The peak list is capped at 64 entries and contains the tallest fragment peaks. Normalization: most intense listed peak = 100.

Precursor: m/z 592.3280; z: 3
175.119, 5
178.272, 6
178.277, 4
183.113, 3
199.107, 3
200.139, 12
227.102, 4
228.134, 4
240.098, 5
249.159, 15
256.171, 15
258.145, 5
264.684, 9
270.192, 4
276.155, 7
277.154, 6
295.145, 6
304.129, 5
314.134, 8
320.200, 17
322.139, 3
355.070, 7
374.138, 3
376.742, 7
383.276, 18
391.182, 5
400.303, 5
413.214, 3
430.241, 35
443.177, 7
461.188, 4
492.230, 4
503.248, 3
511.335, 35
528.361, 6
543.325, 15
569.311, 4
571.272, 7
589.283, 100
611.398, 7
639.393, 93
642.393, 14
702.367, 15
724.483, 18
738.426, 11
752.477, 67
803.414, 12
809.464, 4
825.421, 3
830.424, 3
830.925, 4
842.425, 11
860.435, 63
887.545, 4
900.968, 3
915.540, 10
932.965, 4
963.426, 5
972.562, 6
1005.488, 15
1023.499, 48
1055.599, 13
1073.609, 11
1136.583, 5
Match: RLLQQLYGTLPTDEK
Match probability: 99%
Mods: none
Elemental formula: C79H131N21O25
Mass error: -0.2 ppm
Explained intensity: 79%
From protein: Origin recognition complex subunit 4 (ORC4, P54791)
Precursor neutral mass: 1773.962 Da
Peak annotations:
276.155: y2
391.182: y3
492.230: y4
589.283: y5
295.145: y5^2
702.367: y6
803.414: y7
860.435: y8
1023.499: y9
1136.583: y10
270.192: b2
383.276: b3
511.335: b4
256.171: b4^2
639.393: b5
320.200: b5^2
752.477: b6
376.742: b6^2
915.540: b7
972.562: b8
1073.609: b9
258.145: y2-18
571.272: y5-18
842.425: y8-18
1005.488: y9-18
503.248: y9-18^2
1055.599: b9-18
611.398: a5
724.483: a6
887.545: a7
199.107: PT internal
249.159: LY-28 internal
277.154: LY internal
304.129: YGT-18 internal
314.134: PTD internal
322.139: YGT internal
443.177: PTDE internal

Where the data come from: Source species: Saccharomyces cerevisiae. Sample conditions: run type: fraction series; material: purified MCM2-7 double hexamer-Sld3/Sld7 protein complex; treatment: BS3 crosslinking; dose: 5 mM BS3; extract: tryptic peptides, size exclusion enriched crosslinked peptides; fraction: SEC fraction 9. The proteins underwent trypsin digestion. The spectra were recorded on Orbitrap Fusion Lumos.